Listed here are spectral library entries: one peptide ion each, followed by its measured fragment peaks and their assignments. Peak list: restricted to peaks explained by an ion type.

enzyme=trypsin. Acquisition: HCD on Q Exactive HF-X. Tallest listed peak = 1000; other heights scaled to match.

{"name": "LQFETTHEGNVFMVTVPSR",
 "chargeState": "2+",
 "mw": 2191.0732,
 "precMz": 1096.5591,
 "msms": [[175.1216, 106, "y1"], [225.1266, 39, "b2-NH3"], [242.1532, 257, "b2"], [277.1226, 36, "internal FE"], [342.1820, 89, "y3-NH3"], [359.2086, 1000, "y3"], [378.1727, 44, "internal FET"], [389.2235, 88, "b3"], [458.2788, 193, "y4"], [518.2703, 66, "b4"], [559.3274, 371, "y5"], [658.3995, 177, "y6"], [702.3522, 73, "b6-H2O"], [736.8766, 126, "y13 2+"], [787.4052, 49, "y14 2+"], [789.4381, 136, "y7"], [829.4322, 88, "a7"], [837.9261, 88, "y15 2+"], [839.4180, 70, "b7-H2O"], [857.4261, 146, "b7"], [902.4529, 76, "y16 2+"], [936.5095, 233, "y8"], [975.9858, 307, "y17 2+"], [986.4697, 251, "b8"], [1031.5107, 49, "y18-NH3 2+"], [1035.5865, 86, "y9"], [1040.0121, 45, "y18 2+"], [1043.4965, 46, "b9"], [1087.5566, 233, "prec-H2O 2+"], [1149.6260, 72, "y10"], [1157.5403, 82, "b10"], [1206.6464, 452, "y11"], [1256.6132, 117, "b11"], [1335.6906, 333, "y12"], [1403.6812, 62, "b12"], [1472.7532, 272, "y13"], [1573.8080, 144, "y14"], [1633.7869, 104, "b14"], [1674.8372, 96, "y15"], [1734.8369, 36, "b15"], [1815.9075, 53, "b16-H2O"], [1833.9247, 89, "b16"]]}
Reliability: 0.99

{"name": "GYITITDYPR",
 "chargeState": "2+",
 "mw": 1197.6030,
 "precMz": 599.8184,
 "msms": [[136.0778, 450, "Imm-Y"], [175.1221, 119, "y1"], [193.1001, 568, "a2"], [221.0954, 444, "b2"], [255.1491, 111, "y2-NH3"], [272.1761, 114, "y2"], [334.1811, 141, "b3"], [417.2154, 239, "b4-H2O"], [435.2390, 608, "y3"], [550.2694, 154, "y4"], [651.3183, 704, "y5"], [764.4053, 463, "y6"], [865.4538, 1000, "y7"], [978.5395, 182, "y8"]]}
Reliability: 0.99

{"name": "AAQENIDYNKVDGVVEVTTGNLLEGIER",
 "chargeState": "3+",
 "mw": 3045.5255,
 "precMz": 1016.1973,
 "msms": [[101.0728, 165, "Imm-Q"], [175.1218, 180, "y1"], [271.1440, 175, "b3"], [304.1661, 260, "y2"], [474.2736, 576, "y4"], [603.3184, 389, "y5"], [610.2929, 192, "b6-NH3"], [627.3203, 307, "b6"], [716.4033, 487, "y6"], [759.3752, 213, "b14 2+"], [829.4924, 183, "y7"], [873.4310, 203, "b16 2+"], [943.5317, 301, "y8"], [1000.5560, 936, "y9"], [1101.6030, 632, "y10"], [1202.6531, 1000, "y11"], [1301.7222, 316, "y12"], [1430.7681, 309, "y13"]]}
Reliability: 0.99